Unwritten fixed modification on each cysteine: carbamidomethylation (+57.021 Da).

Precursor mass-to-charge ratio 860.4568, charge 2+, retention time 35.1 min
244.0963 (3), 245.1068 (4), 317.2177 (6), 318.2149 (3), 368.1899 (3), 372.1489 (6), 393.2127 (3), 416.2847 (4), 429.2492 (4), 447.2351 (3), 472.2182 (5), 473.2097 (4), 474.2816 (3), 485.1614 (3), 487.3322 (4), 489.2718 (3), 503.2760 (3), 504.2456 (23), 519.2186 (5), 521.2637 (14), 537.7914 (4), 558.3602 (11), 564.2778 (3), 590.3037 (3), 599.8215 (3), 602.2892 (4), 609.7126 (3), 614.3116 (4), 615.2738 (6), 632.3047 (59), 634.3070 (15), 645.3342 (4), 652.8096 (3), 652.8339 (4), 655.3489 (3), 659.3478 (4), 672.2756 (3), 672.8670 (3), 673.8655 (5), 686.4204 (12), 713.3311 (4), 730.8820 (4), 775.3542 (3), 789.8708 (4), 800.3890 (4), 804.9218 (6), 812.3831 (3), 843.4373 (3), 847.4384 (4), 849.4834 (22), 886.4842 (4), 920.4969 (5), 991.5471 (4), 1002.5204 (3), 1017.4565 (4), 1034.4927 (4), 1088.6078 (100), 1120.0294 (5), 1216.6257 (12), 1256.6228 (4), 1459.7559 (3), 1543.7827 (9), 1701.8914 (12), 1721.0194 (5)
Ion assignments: 317.2177: y3+, 416.2847: y4+, 558.3602: y6+, 686.4204: y7+, 849.4834: y8+, 991.5471: y10+, 1088.6078: y11+, 672.8670: y13++, 1459.7559: y14+, 504.2456: b4+, 632.3047: b5+, 800.3890: b7+, 1034.4927: b9+, 615.2738: b5-NH3+, 1017.4565: b9-NH3+, 368.1899: QPAA internal, 372.1489: DQQ internal, 519.2186: FDQQ internal, 602.2892: PAAYQA internal
Peptide call: LFDQQPAAYQAAVIGK (prob. 0.99)
PTMs: none | Formula: C79H122N20O23 | Calculated monoisotopic mass: 1718.8992 Da | Intensity explained: 58% | Observed mass: 1718.899 Da

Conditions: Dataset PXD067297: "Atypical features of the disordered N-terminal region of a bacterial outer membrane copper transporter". Origin (species): Caulobacter vibrioides NA1000. Sample conditions: strain: NA1000; medium: PYE. Proteins were cut into peptides with trypsin. Run on timsTOF Pro.